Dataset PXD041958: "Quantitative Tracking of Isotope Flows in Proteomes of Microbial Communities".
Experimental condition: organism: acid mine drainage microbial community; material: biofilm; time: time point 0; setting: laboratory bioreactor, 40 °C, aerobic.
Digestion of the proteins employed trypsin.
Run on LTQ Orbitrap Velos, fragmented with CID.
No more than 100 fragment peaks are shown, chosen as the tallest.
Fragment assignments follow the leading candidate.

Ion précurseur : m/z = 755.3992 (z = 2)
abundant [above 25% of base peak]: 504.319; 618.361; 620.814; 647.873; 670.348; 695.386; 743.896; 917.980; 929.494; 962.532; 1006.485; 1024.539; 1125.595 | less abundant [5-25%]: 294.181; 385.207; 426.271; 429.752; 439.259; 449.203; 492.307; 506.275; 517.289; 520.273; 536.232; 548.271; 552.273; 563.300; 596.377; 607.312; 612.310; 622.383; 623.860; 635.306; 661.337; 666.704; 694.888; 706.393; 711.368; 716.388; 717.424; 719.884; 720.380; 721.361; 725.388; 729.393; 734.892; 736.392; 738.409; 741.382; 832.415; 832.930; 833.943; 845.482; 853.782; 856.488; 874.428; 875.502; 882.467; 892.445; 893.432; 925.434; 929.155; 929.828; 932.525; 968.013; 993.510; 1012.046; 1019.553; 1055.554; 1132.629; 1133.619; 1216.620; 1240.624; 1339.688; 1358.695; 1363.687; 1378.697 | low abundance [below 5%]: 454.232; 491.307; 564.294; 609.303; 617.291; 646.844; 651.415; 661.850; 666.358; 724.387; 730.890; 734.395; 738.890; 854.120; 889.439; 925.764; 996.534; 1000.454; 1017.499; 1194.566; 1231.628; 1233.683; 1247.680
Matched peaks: 294.181 y2 +FK | 504.319 y4 +PL | 618.361 y5 +N | 875.502 y7 +KE | 962.532 y8 +S | 1125.595 y9 +Y | 563.300 y9 2+ | 1240.624 y10 +D | 620.814 y10 2+ | 1339.688 y11 +V | 670.348 y11 2+ | 719.884 y12 2+ +V | 385.207 b4 | 548.271 b5 +Y | 635.306 b6 +S | 892.445 b8 +KE | 1006.485 b9 +N | 552.273 b10 2+ +P | 1216.620 b11 +L | 1363.687 b12 +F | 729.393 y6-H2O | 661.337 y11-H2O 2+ | 711.368 y12-NH3 2+ | 617.291 b6-H2O | 874.428 b8-H2O | 520.273 a5 | 607.312 a6 | 454.232 internal ENPL
Potential peptides:
  AVVDYSKENPLFK (99%)
Intensity explained: 42%